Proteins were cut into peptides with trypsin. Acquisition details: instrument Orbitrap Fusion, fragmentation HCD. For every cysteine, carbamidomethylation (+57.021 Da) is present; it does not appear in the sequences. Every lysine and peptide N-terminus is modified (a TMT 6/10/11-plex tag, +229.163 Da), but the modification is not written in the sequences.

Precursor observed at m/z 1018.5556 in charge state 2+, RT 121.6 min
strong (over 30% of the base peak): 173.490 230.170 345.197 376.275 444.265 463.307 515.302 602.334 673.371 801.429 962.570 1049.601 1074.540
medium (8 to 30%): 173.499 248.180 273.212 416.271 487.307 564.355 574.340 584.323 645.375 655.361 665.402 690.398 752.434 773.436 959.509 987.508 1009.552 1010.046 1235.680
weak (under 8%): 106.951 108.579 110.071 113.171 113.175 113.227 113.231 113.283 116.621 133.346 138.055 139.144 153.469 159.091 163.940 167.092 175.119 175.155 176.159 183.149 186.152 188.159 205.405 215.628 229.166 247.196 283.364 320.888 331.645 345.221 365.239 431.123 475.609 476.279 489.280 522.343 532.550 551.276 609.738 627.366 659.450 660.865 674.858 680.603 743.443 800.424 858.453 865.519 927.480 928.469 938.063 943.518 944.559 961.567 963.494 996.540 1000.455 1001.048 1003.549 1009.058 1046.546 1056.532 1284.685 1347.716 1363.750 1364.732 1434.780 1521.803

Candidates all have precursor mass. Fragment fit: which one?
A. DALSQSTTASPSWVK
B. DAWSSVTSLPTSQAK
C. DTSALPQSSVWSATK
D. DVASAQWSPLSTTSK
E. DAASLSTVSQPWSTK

D - DVASAQWSPLSTTSK.

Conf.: almost certain, 99%
Assignments:
* 159.091 = W immonium
* 230.170 = whole tag
* 345.197 = b1
* 376.275 = y1
* 416.271 = a2
* 444.265 = b2
* 463.307 = y2
* 487.307 = a3
* 515.302 = b3
* 564.355 = y3
* 574.340 = a4
* 584.323 = b4-H2O
* 602.334 = b4
* 645.375 = a5
* 655.361 = b5-H2O
* 665.402 = y4
* 673.371 = b5
* 752.434 = y5
* 773.436 = a6
* 801.429 = b6
* 865.519 = y6
* 944.559 = y7-H2O
* 959.509 = a7
* 962.570 = y7
* 987.508 = b7
* 1009.552 = precursor-H2O²⁺
* 1010.046 = precursor-NH3²⁺
* 1046.546 = a8
* 1049.601 = y8
* 1056.532 = b8-H2O
* 1074.540 = b8
* 1235.680 = y9
* 1284.685 = b10
* 1363.750 = y10
* 1434.780 = y11
* 1521.803 = y12